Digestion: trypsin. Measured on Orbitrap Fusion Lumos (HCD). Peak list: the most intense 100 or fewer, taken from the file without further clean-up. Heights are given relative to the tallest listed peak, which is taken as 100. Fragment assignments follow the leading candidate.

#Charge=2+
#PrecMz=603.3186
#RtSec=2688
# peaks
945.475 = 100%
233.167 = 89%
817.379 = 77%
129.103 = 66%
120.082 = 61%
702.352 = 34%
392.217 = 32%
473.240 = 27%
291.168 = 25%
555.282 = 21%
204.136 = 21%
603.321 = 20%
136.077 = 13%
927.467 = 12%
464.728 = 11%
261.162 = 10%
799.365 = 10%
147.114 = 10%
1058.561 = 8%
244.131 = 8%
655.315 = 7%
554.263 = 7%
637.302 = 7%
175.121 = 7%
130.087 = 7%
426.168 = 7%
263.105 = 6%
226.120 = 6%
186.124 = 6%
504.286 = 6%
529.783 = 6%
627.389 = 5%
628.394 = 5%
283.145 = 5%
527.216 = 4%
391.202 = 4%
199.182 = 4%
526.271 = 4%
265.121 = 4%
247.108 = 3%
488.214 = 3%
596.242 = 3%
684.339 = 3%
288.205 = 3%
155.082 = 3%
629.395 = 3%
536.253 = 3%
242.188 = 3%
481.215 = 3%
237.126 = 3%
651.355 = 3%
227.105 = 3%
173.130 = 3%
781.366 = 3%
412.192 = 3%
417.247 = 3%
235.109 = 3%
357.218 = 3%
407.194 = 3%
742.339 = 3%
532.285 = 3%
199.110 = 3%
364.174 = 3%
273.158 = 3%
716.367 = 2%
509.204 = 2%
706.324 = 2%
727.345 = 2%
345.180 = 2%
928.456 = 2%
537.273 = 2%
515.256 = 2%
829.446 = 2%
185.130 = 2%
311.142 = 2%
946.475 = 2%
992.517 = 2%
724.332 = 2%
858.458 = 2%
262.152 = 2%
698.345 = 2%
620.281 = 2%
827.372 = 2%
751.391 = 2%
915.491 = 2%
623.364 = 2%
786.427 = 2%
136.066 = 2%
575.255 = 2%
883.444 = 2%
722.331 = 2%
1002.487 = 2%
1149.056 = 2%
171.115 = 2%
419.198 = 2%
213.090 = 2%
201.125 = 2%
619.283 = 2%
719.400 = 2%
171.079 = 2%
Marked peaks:
147.11: y1 +K
204.14: y2 +G
291.17: y3 +S
392.22: y4 +T
555.28: y5 +Y
702.35: y6 +F
817.38: y7 +D
945.48: y8 +K
473.24: y8^2+
1058.56: y9 +I
529.78: y9^2+
261.16: b2 +FI
504.29: b4 +KD
651.36: b5 +F
129.10: y1-H2O
130.09: y1-NH3
186.12: y2-H2O
273.16: y3-H2O
537.27: y5-H2O
684.34: y6-H2O
799.37: y7-H2O
927.47: y8-H2O
928.46: y8-NH3
464.73: y8-NH3^2+
233.17: a2
623.36: a5
603.32: precursor^2+
235.11: internal-DF-CO
237.13: internal-YT-CO
242.19: internal-IK
244.13: internal-KD
247.11: internal-YT-H2O
263.11: internal-DF
265.12: internal-YT
283.15: internal-FY-CO
311.14: internal-FY
357.22: internal-IKD
391.20: internal-KDF
412.19: internal-FYT
426.17: internal-DFY
527.22: internal-DFYT
554.26: internal-KDFY
120.08: imm F
136.08: imm Y
946.48: y8 M+1
ID: FIKDFYTSGK 0.99
Mods: none
Precursor error: +8.1 ppm
Cleavages seen: 9 of 9
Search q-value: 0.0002
Order not shown by the fragments: none